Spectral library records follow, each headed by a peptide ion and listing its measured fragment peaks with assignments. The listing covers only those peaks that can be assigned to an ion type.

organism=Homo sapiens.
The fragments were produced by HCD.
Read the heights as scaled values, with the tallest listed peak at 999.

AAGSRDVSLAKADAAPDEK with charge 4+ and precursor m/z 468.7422
115.087 541 a2
129.102 999 y1-H2O
130.086 197 y1-NH3
143.081 271 b2
147.112 215 y1
200.139 115 AK internal
213.086 113 PD internal
240.132 67 AAP internal
244.621 49 y4 2+
258.108 50 ADA internal
258.144 359 y2-H2O
276.155 283 y2
315.168 40 KAD internal
342.130 68 PDE internal
391.180 47 y3
416.186 40 GSRD internal
472.736 63 y9 2+
488.233 274 y4
508.255 42 y10 2+
519.788 40 b11-H2O 2+
528.789 45 b11 2+
559.271 66 y5
577.294 176 y17 3+
600.974 117 y18 3+
621.824 66 b13 2+
630.307 106 y6
745.336 135 y7
816.370 216 y8
829.448 52 a9
857.445 127 b9
Match confidence: 99%

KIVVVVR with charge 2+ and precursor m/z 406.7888
158.092 11 y1-NH3
175.119 80 y1
185.164 15 IV-CO internal
199.144 28 VV internal
213.160 13 IV internal
214.191 21 a2
224.175 34 b2-H2O
225.160 50 b2-NH3
242.186 49 b2
257.161 33 y2-NH3
274.186 15 y2
298.212 21 VVV internal
312.228 14 IVV internal
313.259 21 a3
323.243 17 b3-H2O
324.225 17 b3-NH3
341.254 23 b3
356.227 23 y3-NH3
373.255 71 y3
398.276 98 parent-NH3 2+
472.324 253 y4
571.392 999 y5
684.475 499 y6
Match confidence: 99%

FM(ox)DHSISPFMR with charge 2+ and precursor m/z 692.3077
110.072 612 H immonium
120.081 281 F immonium
175.119 399 y1
225.098 96 HS internal
245.128 76 PF internal
253.093 94 DH internal
306.160 78 y2
453.224 72 y3
478.740 70 y8-H2O 2+
479.246 72 y8-H2O 2+ iso1
533.254 161 y4-NH3
550.280 692 y4
637.311 999 y5
750.395 612 y6
837.427 849 y7
974.487 719 y8
1089.516 72 y9
Match confidence: 90%

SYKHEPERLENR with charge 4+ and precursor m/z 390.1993
102.055 160 E immonium
110.072 106 H immonium
112.088 42 R-NH3 immonium
136.076 144 Y immonium
175.119 133 y1
223.108 410 a2
258.632 60 b4 2+
267.111 29 HE internal
289.161 98 y2
305.166 103 y7 3+
323.152 87 b5 2+
344.200 64 y5 2+
385.697 98 parent-H2O 4+
385.948 93 parent-NH3 4+
393.867 240 y9 3+
408.721 47 y6 2+
436.566 200 y10 3+
448.736 83 y7-NH3 2+
457.246 999 y7 2+
490.919 134 y11 3+
498.246 165 b4-H2O
512.765 71 y8-H2O 2+
516.260 52 b4
521.768 203 y8 2+
531.290 27 y4
590.297 472 y9 2+
Match confidence: 99%